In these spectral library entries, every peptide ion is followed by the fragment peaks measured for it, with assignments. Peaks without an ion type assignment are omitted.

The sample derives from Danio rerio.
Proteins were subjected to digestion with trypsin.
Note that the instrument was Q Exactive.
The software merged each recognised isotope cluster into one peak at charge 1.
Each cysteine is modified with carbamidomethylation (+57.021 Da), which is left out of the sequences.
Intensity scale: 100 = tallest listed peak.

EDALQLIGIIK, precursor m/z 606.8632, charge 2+
101.0714 25 Imm-Q
102.0553 36 a1
129.1022 66 y1-H2O
130.0863 54 y1-NH3
147.1127 97 y1
199.1801 42 int LI-CO
217.0815 26 a2
227.0658 31 b2-H2O
227.1755 23 int LI
242.1505 32 int LQ
245.0763 65 b2
260.1970 64 y2
284.1963 33 int LIG
298.1025 35 b3-H2O
316.1136 71 b3
411.1859 27 b4-H2O
430.3016 77 y4
543.3855 56 y5
656.4701 89 y6
767.5017 64 y7-NH3
784.5270 100 y7
897.6152 19 y8
Reliability: high

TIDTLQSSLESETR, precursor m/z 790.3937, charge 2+
101.0714 9 Imm-Q
102.0552 4 Imm-E
175.1190 8 y1
187.1439 100 a2
189.0875 7 int DT-CO
215.1388 34 b2
217.0816 22 int DT
276.1661 12 y2
312.1542 11 b3-H2O
330.1651 18 b3
405.2090 3 y3
413.2027 20 b4-H2O
431.2134 19 b4
492.2405 17 y4
526.2877 5 b5-H2O
621.2825 11 y5
734.3654 13 y6
821.3972 26 y7
908.4295 73 y8
1018.4824 7 y9-H2O
1019.4659 22 y9-NH3
1036.4889 68 y9
1149.5728 27 y10
1250.6171 17 y11
1365.6437 41 y12
Reliability: high

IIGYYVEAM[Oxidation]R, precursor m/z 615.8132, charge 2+
104.0532 6 Imm-M
136.0755 35 Imm-Y
143.1178 4 int IG-CO
171.1131 4 int IG
175.1179 14 y1
199.1804 90 a2
227.1753 24 b2
284.1961 11 b3
329.1901 5 y3-CH4SO
334.1773 3 int IGY
384.1544 4 int GYY
393.1883 4 y3
458.2346 7 y4-CH4SO
522.2330 5 y4
557.2999 12 y5-CH4SO
621.3021 15 y5
720.3674 24 y6-CH4SO
784.3625 20 y6
883.4266 5 y7-CH4SO
940.4485 100 y8-CH4SO
947.4207 5 y7
1004.4474 49 y8
1053.5355 5 y9-CH4SO
Reliability: high

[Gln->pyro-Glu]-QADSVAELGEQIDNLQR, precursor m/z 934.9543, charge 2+
101.0714 9 Imm-Q
175.1189 17 y1
183.0763 6 b2
201.0869 5 int AE
298.1028 8 b3
303.1776 13 y2
357.1410 6 a4
367.1245 39 b4-H2O
385.1346 34 b4
416.2609 7 y3
456.2074 14 a5
466.1932 57 b5-H2O
484.2031 46 b5
530.3031 30 y4
555.2402 39 b6
645.3289 24 y5
684.2795 17 b7
758.4112 14 y6
886.4695 21 y7
1015.5111 14 y8
1072.5364 100 y9
1185.6180 58 y10
1314.6570 28 y11
1385.7014 39 y12
Reliability: high